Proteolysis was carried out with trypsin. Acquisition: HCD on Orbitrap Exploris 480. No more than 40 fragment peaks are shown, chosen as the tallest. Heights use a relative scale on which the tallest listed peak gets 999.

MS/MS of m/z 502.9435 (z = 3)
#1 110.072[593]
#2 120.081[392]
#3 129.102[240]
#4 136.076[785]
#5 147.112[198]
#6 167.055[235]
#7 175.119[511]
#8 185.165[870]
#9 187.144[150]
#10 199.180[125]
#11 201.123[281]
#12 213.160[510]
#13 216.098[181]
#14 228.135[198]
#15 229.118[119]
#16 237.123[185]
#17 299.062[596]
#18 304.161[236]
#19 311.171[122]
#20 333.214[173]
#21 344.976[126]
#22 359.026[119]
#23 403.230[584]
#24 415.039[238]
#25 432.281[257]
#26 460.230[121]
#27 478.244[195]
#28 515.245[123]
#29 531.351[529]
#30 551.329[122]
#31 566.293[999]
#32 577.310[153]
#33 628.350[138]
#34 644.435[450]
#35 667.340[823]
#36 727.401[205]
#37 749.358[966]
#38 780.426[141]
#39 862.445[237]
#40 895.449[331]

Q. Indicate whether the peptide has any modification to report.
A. No modifications to list.

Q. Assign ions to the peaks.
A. y1 at 175.119, y2 at 304.161, y3 at 403.230, y4 at 566.293, y5 at 667.340, y6 at 780.426, y7 at 895.449, b2 at 213.160, b7 at 727.401, a2 at 185.165, DL-CO internal at 201.123, NT internal at 216.098, IN internal at 228.135, DL internal at 229.118, imm(Y) at 136.076

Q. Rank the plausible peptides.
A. VIINTADLTYVER [99%]

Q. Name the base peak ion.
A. That peak, m/z 566.293, is y4: the last 4 residues (YVER), charge 1+.